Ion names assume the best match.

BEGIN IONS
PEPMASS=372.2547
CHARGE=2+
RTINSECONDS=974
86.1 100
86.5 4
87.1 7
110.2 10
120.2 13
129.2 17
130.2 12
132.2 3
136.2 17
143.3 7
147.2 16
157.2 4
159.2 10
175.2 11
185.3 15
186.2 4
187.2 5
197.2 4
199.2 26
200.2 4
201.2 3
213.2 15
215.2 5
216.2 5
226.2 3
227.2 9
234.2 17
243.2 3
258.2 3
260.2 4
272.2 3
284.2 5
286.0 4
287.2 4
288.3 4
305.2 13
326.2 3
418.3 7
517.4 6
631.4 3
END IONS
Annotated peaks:
| m/z | ion |
|---|---|
| 147.2 | y1 |
| 234.2 | y2 |
| 305.2 | y3 |
| 418.3 | y4 |
| 517.4 | y5 |
| 227.2 | b2 |
| 326.2 | b3 |
| 129.2 | y1-H2O |
| 216.2 | y2-H2O |
| 199.2 | a2 |
Possible identities:
1) LIVLASK	98%
Modifications: none
Precursor mass error: -0.6 ppm
Matched intensity: 29%
Bond coverage: 5 of 6
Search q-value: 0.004
Protein's organism: Apis mellifera
Order taken from the database: none

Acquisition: The specimen is from Apis mellifera. The study maps the cell surface proteome (surfaceome) of honey bee hemocytes to catalogue proteins that mediate immune cell interactions. Hemocytes were shaved with trypsin to release surface peptides, which were analysed by shotgun proteomics alongside transcriptomics. Sample conditions: material: hemocytes; extract: cell-surface tryptic shaving peptides. Protease used: trypsin. Spectra from Orbitrap Exploris 240, fragmentation method HCD. MS2 resolution: low (0.5 m/z tolerance).